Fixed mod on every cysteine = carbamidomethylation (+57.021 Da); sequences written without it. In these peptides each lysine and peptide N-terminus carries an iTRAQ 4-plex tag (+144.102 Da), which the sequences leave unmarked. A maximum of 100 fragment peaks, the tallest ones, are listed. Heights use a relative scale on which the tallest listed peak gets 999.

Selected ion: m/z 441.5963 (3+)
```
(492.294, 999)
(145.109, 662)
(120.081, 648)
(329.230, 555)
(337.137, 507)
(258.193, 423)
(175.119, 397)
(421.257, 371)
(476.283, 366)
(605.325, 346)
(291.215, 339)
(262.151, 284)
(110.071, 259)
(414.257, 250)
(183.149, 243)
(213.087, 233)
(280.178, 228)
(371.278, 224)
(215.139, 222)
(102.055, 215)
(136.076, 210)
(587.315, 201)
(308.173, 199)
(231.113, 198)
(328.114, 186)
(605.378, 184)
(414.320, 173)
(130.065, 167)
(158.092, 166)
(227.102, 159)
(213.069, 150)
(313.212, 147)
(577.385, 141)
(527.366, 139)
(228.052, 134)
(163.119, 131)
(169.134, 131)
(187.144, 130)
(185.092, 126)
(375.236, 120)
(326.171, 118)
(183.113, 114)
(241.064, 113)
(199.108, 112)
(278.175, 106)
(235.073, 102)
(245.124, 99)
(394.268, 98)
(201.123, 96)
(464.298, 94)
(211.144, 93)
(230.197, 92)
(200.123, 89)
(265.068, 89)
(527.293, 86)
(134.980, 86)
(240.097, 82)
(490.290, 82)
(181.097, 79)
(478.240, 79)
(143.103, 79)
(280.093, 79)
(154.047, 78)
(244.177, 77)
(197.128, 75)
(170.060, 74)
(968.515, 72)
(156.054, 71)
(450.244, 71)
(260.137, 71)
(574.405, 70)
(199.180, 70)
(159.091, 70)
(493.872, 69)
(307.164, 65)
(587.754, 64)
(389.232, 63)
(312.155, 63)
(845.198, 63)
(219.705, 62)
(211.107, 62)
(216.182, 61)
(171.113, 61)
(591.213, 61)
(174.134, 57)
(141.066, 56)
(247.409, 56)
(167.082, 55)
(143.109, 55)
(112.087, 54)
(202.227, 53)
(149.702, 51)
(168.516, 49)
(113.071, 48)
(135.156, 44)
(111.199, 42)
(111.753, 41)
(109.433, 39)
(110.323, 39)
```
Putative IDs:
- YLALLETLSR [99%]
Mods: only the fixed ones; Formula: C58[13C]3H103N14[15N]O17; Mass error: -4.3 ppm; Bond coverage: 9 of 9; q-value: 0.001; Order not fixed by the main ion series: none
Peak identities: 492.294 is b3, 145.109 is intact tag, 175.119 is y1, 421.257 is b2, 476.283 is y4, 605.325 is y5, 262.151 is y2, 280.178 is a1, 102.055 is Imm-E, 136.076 is Imm-Y, 587.315 is y5-18, 308.173 is b1, 605.378 is b4, 158.092 is y1-17, 577.385 is a4, 375.236 is y3, 245.124 is y2-17, 464.298 is a3, 112.087 is Imm-R-17

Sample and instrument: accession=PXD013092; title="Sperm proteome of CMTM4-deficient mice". Material from Mus musculus was analysed. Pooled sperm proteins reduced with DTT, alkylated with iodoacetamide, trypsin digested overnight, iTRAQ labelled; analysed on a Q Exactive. Sample conditions: material: sperm; itraq mix: Cmtm4 knockout and wild type. The sample was digested using trypsin. These spectra were measured on Q Exactive.